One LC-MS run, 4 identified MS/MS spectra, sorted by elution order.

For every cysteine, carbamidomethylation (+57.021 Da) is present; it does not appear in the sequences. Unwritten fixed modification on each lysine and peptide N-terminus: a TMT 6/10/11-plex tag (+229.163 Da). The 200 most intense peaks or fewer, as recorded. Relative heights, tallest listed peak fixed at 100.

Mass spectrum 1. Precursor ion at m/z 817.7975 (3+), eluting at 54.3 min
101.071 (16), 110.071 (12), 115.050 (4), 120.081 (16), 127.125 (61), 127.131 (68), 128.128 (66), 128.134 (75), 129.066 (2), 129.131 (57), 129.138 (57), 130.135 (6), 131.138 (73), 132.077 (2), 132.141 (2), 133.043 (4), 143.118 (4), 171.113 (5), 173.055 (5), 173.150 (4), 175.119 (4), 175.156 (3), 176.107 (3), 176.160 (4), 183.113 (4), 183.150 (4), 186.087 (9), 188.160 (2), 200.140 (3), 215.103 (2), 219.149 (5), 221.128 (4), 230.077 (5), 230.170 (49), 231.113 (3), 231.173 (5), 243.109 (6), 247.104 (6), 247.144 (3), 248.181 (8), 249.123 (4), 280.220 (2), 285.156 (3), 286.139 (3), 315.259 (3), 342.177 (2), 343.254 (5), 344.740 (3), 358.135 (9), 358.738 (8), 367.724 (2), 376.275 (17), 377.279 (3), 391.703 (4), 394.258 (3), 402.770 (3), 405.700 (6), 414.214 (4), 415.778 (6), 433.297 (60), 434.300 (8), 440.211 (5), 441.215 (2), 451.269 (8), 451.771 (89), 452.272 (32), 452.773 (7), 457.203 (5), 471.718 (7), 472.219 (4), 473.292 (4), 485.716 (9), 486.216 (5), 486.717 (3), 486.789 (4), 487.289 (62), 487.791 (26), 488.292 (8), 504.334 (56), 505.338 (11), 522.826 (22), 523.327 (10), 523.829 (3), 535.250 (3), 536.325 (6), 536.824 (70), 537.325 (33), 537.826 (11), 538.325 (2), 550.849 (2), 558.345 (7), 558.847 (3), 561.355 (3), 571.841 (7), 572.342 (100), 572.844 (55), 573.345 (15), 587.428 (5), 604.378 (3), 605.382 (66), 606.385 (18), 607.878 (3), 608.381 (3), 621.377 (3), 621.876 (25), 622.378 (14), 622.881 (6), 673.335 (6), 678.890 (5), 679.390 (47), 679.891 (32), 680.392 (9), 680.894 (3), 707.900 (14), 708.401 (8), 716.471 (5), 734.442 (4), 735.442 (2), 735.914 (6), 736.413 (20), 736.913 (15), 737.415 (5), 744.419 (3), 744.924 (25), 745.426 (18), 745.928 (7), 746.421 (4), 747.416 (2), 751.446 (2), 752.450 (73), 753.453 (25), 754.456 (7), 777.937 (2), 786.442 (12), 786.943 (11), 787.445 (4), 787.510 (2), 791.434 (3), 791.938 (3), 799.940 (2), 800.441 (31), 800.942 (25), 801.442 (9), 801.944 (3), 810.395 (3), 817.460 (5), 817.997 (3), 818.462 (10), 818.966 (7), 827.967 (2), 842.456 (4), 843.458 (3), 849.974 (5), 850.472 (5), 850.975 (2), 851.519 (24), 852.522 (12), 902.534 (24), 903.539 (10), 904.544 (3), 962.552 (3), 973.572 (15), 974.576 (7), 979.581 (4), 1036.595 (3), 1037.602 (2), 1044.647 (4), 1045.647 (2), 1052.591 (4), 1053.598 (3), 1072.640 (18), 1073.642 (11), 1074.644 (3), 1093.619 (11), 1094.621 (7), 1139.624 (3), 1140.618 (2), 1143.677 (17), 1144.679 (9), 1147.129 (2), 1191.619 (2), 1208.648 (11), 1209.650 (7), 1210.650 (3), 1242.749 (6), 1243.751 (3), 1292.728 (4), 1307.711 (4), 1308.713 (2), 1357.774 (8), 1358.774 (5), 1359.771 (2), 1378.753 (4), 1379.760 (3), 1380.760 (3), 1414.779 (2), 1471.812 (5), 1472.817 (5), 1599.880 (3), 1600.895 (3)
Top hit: KEADAVAVDGGQVFTAGK picked at isotope +1 [99%]
Annotated peaks:
mz,ion
376.275,y1
433.297,y2
504.334,y3
605.382,y4
752.450,y5
851.519,y6
979.581,y7
1036.595,y8
1093.619,y9
1208.648,y10
1307.711,y11
1378.753,y12
587.428,b1
716.471,b2
358.738,b2²⁺
787.510,b3
394.258,b3²⁺
902.534,b4
451.771,b4²⁺
973.572,b5
487.289,b5²⁺
1072.640,b6
536.824,b6²⁺
1143.677,b7
572.342,b7²⁺
1242.749,b8
621.876,b8²⁺
1357.774,b9
679.390,b9²⁺
707.900,b10²⁺
1471.812,b11
736.413,b11²⁺
1599.880,b12
800.441,b12²⁺
849.974,b13²⁺
734.442,y5-H2O
367.724,y5-H2O²⁺
962.552,y7-NH3
1191.619,y10-NH3
791.434,b12-H2O²⁺
1044.647,a6
115.050,int(GG)
129.066,int(AG)
143.118,int(AV-CO)
171.113,int(AV)
173.055,int(DG)
186.087,int(GQ)
215.103,int(VD)
219.149,int(VF-CO)
221.128,int(FT-CO)
230.077,int(DGG)
231.113,int(FT-H2O)
243.109,int(GGQ)
247.144,int(VF)
249.123,int(FT)
285.156,int(GQV)
286.139,int(DAV)
342.177,int(GGQV)
358.135,int(DGGQ)
101.071,immonium Q
120.081,immonium F
230.170,whole tag
127.125,tag reporter
127.131,tag reporter
128.128,tag reporter
128.134,tag reporter
129.131,tag reporter
129.138,tag reporter
130.135,tag reporter
131.138,tag reporter
132.141,tag reporter isotope
231.173,whole tag isotope
377.279,y1 isotope
434.300,y2 isotope
452.272,b4²⁺ isotope
452.773,b4²⁺ 2nd isotope
487.791,b5²⁺ isotope
488.292,b5²⁺ 2nd isotope
505.338,y3 isotope
537.325,b6²⁺ isotope
537.826,b6²⁺ 2nd isotope
538.325,b6²⁺ 3rd isotope
572.844,b7²⁺ isotope
573.345,b7²⁺ 2nd isotope
606.385,y4 isotope
622.378,b8²⁺ isotope
622.881,b8²⁺ 2nd isotope
679.891,b9²⁺ isotope
680.392,b9²⁺ 2nd isotope
680.894,b9²⁺ 3rd isotope
708.401,b10²⁺ isotope
735.442,y5-H2O isotope
736.913,b11²⁺ isotope
737.415,b11²⁺ 2nd isotope
753.453,y5 isotope
754.456,y5 2nd isotope
791.938,b12-H2O²⁺ isotope
800.942,b12²⁺ isotope
801.442,b12²⁺ 2nd isotope
801.944,b12²⁺ 3rd isotope
850.472,b13²⁺ isotope
850.975,b13²⁺ 2nd isotope
852.522,y6 isotope
903.539,b4 isotope
904.544,b4 2nd isotope
974.576,b5 isotope
1037.602,y8 isotope
1045.647,a6 isotope
1073.642,b6 isotope
1074.644,b6 2nd isotope
1094.621,y9 isotope
1144.679,b7 isotope
1209.650,y10 isotope
1210.650,y10 2nd isotope
1243.751,b8 isotope
1308.713,y11 isotope
1358.774,b9 isotope
1359.771,b9 2nd isotope
1379.760,y12 isotope
1380.760,y12 2nd isotope
1472.817,b11 isotope
1600.895,b12 isotope

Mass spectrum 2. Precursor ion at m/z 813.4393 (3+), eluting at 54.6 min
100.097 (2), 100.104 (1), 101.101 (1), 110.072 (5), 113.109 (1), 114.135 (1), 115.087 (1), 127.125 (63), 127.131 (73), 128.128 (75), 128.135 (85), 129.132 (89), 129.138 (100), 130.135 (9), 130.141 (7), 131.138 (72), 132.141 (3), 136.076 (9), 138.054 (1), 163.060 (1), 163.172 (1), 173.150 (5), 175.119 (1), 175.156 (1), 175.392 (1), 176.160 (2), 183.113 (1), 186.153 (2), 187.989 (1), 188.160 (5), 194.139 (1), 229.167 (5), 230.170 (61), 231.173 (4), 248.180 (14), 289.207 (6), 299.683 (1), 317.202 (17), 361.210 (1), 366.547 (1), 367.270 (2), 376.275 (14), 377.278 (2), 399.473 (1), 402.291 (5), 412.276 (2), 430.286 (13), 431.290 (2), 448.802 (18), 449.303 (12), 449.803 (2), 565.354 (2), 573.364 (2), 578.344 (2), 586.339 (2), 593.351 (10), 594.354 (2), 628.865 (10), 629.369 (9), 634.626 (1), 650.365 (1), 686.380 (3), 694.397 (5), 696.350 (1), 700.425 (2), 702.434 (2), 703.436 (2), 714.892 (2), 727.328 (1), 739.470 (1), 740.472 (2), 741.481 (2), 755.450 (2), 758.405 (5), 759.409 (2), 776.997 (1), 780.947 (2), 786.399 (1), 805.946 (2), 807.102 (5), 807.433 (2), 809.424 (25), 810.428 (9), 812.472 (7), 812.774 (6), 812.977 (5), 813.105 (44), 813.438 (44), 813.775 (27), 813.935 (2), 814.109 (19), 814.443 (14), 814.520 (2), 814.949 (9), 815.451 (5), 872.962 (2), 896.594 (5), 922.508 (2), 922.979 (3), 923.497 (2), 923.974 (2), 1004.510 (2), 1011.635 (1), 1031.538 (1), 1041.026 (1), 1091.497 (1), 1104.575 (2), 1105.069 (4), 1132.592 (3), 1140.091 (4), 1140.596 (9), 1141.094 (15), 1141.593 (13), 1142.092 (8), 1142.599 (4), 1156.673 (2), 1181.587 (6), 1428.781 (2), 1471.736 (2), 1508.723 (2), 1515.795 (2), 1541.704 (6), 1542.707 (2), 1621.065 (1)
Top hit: SLYTDISGDTSGDYKK picked at isotope +1 [99%]
Annotated peaks:
mz,ion
376.275,y1
367.270,y2²⁺
896.594,y3
448.802,y3²⁺
1011.635,y4
578.344,y6²⁺
628.865,y7²⁺
686.380,y8²⁺
1428.781,y9
714.892,y9²⁺
1515.795,y10
758.405,y10²⁺
922.979,y13²⁺
1004.510,y14²⁺
317.202,b1
430.286,b2
593.351,b3
694.397,b4
809.424,b5
922.508,b6
1181.587,b9
1541.704,b13
805.946,y11-H2O²⁺
412.276,b2-H2O
289.207,a1
402.291,a2
565.354,a3
807.102,p-H2O³⁺
813.105,p³⁺
136.076,immonium Y
230.170,whole tag
127.125,tag reporter
127.131,tag reporter
128.128,tag reporter
128.135,tag reporter
129.132,tag reporter
129.138,tag reporter
130.135,tag reporter
130.141,tag reporter
131.138,tag reporter
132.141,tag reporter isotope
231.173,whole tag isotope
377.278,y1 isotope
431.290,b2 isotope
449.303,y3²⁺ isotope
449.803,y3²⁺ 2nd isotope
594.354,b3 isotope
629.369,y7²⁺ isotope
807.433,p-H2O³⁺ isotope
810.428,b5 isotope
813.438,p³⁺ isotope
813.775,p³⁺ 2nd isotope
814.109,p³⁺ 3rd isotope
1542.707,b13 isotope

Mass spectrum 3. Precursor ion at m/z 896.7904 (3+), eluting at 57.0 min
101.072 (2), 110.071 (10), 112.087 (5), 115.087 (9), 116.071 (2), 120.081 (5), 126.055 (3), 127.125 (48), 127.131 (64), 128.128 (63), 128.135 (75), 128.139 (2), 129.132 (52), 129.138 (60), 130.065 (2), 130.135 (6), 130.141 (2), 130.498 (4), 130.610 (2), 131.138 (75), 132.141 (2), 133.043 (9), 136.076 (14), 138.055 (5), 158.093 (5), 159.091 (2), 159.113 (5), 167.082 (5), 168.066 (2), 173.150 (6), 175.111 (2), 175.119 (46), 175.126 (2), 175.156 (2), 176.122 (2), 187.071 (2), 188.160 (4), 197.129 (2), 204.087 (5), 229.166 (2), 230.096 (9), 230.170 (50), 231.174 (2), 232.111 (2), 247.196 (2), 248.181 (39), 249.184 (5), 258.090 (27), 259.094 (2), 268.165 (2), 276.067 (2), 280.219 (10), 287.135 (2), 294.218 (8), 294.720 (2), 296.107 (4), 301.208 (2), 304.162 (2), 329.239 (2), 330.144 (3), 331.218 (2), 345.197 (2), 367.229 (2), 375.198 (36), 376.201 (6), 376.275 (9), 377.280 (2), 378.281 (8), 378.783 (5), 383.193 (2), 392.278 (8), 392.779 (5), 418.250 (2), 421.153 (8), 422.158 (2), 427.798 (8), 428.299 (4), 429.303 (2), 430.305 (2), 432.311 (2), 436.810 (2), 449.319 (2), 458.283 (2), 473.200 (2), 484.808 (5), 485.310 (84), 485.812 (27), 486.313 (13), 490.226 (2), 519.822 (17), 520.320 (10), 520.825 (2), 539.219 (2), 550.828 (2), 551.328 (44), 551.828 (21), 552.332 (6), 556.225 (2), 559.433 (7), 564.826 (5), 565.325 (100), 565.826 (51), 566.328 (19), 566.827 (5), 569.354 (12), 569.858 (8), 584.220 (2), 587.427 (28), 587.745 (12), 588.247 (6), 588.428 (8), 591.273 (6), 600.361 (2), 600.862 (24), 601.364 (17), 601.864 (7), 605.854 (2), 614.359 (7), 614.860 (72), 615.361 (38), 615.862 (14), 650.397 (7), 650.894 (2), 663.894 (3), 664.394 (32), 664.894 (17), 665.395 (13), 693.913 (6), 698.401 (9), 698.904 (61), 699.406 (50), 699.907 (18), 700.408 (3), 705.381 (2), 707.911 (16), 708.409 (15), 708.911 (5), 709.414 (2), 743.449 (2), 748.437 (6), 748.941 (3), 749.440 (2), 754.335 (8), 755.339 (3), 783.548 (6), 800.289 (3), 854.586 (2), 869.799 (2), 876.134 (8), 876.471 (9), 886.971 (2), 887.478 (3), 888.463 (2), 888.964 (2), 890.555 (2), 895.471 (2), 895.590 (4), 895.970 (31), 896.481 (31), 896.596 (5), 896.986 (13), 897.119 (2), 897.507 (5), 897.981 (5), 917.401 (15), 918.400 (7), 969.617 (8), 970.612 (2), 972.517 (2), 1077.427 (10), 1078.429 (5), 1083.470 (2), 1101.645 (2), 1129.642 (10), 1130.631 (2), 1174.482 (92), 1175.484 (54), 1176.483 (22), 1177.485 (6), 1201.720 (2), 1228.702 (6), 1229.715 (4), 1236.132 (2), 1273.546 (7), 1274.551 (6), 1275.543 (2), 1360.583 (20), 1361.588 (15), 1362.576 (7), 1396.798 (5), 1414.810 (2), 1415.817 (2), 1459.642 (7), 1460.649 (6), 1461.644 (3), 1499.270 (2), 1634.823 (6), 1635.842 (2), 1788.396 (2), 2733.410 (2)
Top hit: KPVADCVVSVPCYYTDAER picked at isotope +1 [99%]
Annotated peaks:
mz,ion
175.119,y1
304.162,y2
375.198,y3
490.226,y4
591.273,y5
754.335,y6
917.401,y7
1077.427,y8
539.219,y8²⁺
1174.482,y9
587.745,y9²⁺
1273.546,y10
1360.583,y11
1459.642,y12
587.427,b1
294.218,b1²⁺
783.548,b3
392.278,b3²⁺
854.586,b4
427.798,b4²⁺
969.617,b5
485.310,b5²⁺
1129.642,b6
565.325,b6²⁺
1228.702,b7
614.860,b7²⁺
664.394,b8²⁺
1414.810,b9
707.911,b9²⁺
158.093,y1-NH3
287.135,y2-NH3
473.200,y4-NH3
605.854,b7-H2O²⁺
1396.798,b9-H2O
698.904,b9-H2O²⁺
748.437,b10-H2O²⁺
559.433,a1
1101.645,a6
187.071,int(AD)
197.129,int(PV)
230.096,int(PC-CO)
258.090,int(PC)
268.165,int(PVA)
276.067,int(DC)
383.193,int(PVAD)
421.153,int(PCY)
584.220,int(PCYY)
800.289,int(PCYYTD)
112.087,immonium R-NH3
133.043,immonium C(cam)
136.076,immonium Y
230.170,whole tag
127.125,tag reporter
127.131,tag reporter
128.128,tag reporter
128.135,tag reporter
128.139,tag reporter
129.132,tag reporter
129.138,tag reporter
130.135,tag reporter
130.141,tag reporter
131.138,tag reporter
132.141,tag reporter isotope
176.122,y1 isotope
231.174,whole tag isotope
259.094,int(PC) isotope
294.720,b1²⁺ isotope
376.201,y3 isotope
392.779,b3²⁺ isotope
422.158,int(PCY) isotope
428.299,b4²⁺ isotope
485.812,b5²⁺ isotope
486.313,b5²⁺ 2nd isotope
565.826,b6²⁺ isotope
566.328,b6²⁺ 2nd isotope
566.827,b6²⁺ 3rd isotope
588.247,y9²⁺ isotope
588.428,b1 isotope
615.361,b7²⁺ isotope
615.862,b7²⁺ 2nd isotope
664.894,b8²⁺ isotope
665.395,b8²⁺ 2nd isotope
699.406,b9-H2O²⁺ isotope
699.907,b9-H2O²⁺ 2nd isotope
700.408,b9-H2O²⁺ 3rd isotope
708.409,b9²⁺ isotope
708.911,b9²⁺ 2nd isotope
709.414,b9²⁺ 3rd isotope
748.941,b10-H2O²⁺ isotope
749.440,b10-H2O²⁺ 2nd isotope
755.339,y6 isotope
918.400,y7 isotope
970.612,b5 isotope
1078.429,y8 isotope
1175.484,y9 isotope
1176.483,y9 2nd isotope
1177.485,y9 3rd isotope
1229.715,b7 isotope
1274.551,y10 isotope
1275.543,y10 2nd isotope
1361.588,y11 isotope
1415.817,b9 isotope
1460.649,y12 isotope
1461.644,y12 2nd isotope

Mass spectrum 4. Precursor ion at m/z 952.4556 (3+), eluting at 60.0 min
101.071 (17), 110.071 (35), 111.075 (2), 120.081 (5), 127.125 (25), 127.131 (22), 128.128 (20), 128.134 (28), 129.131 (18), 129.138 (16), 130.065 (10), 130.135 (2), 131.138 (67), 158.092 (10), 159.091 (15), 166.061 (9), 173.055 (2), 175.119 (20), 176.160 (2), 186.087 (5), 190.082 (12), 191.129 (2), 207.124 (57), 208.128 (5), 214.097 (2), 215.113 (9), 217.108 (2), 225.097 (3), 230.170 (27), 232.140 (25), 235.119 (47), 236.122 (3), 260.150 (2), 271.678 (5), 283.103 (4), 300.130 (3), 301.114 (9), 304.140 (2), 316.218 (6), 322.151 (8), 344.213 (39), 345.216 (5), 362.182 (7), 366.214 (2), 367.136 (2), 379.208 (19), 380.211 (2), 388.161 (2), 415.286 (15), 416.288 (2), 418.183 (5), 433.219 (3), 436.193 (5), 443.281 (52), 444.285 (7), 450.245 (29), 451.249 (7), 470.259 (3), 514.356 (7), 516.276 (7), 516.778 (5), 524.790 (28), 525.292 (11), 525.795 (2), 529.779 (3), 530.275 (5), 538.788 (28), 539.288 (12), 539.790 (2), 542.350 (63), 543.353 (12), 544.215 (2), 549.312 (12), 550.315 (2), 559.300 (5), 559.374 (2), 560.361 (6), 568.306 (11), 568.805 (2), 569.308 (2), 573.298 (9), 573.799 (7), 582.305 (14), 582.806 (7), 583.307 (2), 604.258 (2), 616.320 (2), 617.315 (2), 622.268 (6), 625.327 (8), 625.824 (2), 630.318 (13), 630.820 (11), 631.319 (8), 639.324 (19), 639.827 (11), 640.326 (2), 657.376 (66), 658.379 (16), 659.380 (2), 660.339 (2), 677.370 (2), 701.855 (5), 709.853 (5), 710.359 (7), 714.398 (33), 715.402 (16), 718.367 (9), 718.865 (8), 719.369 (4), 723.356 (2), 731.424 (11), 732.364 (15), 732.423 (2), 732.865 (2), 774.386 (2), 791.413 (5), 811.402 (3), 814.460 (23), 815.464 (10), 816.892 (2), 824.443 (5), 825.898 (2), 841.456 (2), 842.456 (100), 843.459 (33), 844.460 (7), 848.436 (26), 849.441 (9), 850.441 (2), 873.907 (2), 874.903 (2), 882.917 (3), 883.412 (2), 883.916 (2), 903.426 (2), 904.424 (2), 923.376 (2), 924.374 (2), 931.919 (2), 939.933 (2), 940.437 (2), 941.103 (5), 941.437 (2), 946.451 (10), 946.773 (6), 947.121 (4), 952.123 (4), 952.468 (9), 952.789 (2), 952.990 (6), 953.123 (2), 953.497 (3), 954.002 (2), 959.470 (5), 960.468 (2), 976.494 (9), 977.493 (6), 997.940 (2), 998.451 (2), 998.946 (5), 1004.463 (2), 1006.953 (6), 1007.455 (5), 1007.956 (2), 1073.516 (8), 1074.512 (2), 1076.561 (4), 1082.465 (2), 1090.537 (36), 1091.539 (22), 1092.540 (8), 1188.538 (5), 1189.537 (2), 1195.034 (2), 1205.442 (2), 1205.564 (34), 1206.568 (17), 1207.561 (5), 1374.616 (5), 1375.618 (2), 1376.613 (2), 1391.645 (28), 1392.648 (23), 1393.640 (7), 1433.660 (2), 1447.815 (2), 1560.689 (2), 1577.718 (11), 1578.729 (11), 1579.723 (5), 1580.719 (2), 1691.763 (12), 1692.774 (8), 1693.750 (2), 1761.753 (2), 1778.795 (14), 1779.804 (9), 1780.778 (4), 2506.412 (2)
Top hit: NVVN[+0.9840]GQPHSNWWDNQGNQVAFGR picked at isotope +1 [90%]
Annotated peaks:
mz,ion
175.119,y1
232.140,y2
379.208,y3
450.245,y4
549.312,y5
677.370,y6
791.413,y7
848.436,y8
976.494,y9
1090.537,y10
1205.564,y11
1391.645,y12
1577.718,y13
1691.763,y14
1778.795,y15
1006.953,y17²⁺
344.213,b1
443.281,b2
542.350,b3
657.376,b4
714.398,b5
842.456,b6
1076.561,b8
538.788,b8²⁺
582.305,b9²⁺
639.324,b10²⁺
732.364,b11²⁺
882.917,b13²⁺
939.933,b14²⁺
158.092,y1-NH3
215.113,y2-NH3
362.182,y3-NH3
433.219,y4-NH3
660.339,y6-NH3
774.386,y7-NH3
959.470,y9-NH3
1073.516,y10-NH3
1188.538,y11-NH3
1374.616,y12-NH3
1560.689,y13-NH3
824.443,b6-H2O
529.779,b8-H2O²⁺
530.275,b8-NH3²⁺
573.298,b9-H2O²⁺
630.318,b10-H2O²⁺
723.356,b11-H2O²⁺
816.892,b12-NH3²⁺
873.907,b13-H2O²⁺
316.218,a1
415.286,a2
514.356,a3
814.460,a6
946.451,p-NH3³⁺
952.123,p³⁺
173.055,int(N[+0.9840]G)
186.087,int(GQ)
207.124,int(PH-CO)
225.097,int(HS)
235.119,int(PH)
300.130,int(NQG)
301.114,int(N[+0.9840]GQ)
304.140,int(PHS-H2O)
322.151,int(PHS)
388.161,int(SNW)
436.193,int(PHSN)
544.215,int(WDNQ)
622.268,int(PHSNW)
101.071,immonium Q
110.071,immonium H
120.081,immonium F
159.091,immonium W
230.170,whole tag
127.125,tag reporter
127.131,tag reporter
128.128,tag reporter
128.134,tag reporter
129.131,tag reporter
129.138,tag reporter
130.135,tag reporter
131.138,tag reporter
111.075,immonium H isotope
208.128,int(PH-CO) isotope
236.122,int(PH) isotope
345.216,b1 isotope
380.211,y3 isotope
416.288,a2 isotope
444.285,b2 isotope
451.249,y4 isotope
539.288,b8²⁺ isotope
539.790,b8²⁺ 2nd isotope
543.353,b3 isotope
550.315,y5 isotope
573.799,b9-H2O²⁺ isotope
582.806,b9²⁺ isotope
583.307,b9²⁺ 2nd isotope
630.820,b10-H2O²⁺ isotope
631.319,b10-H2O²⁺ 2nd isotope
639.827,b10²⁺ isotope
640.326,b10²⁺ 2nd isotope
658.379,b4 isotope
659.380,b4 2nd isotope
715.402,b5 isotope
732.865,b11²⁺ isotope
815.464,a6 isotope
843.459,b6 isotope
844.460,b6 2nd isotope
849.441,y8 isotope
850.441,y8 2nd isotope
883.412,b13²⁺ isotope
883.916,b13²⁺ 2nd isotope
940.437,b14²⁺ isotope
960.468,y9-NH3 isotope
977.493,y9 isotope
1007.455,y17²⁺ isotope
1007.956,y17²⁺ 2nd isotope
1074.512,y10-NH3 isotope
1091.539,y10 isotope
1092.540,y10 2nd isotope
1189.537,y11-NH3 isotope
1206.568,y11 isotope
1375.618,y12-NH3 isotope
1376.613,y12-NH3 2nd isotope
1392.648,y12 isotope
1393.640,y12 2nd isotope
1578.729,y13 isotope
1579.723,y13 2nd isotope
1580.719,y13 3rd isotope
1692.774,y14 isotope
1779.804,y15 isotope

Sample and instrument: Sample from Oreochromis niloticus niloticus. Sample details: fraction: 10. Digested with trypsin. Run on Q Exactive, fragmented with HCD.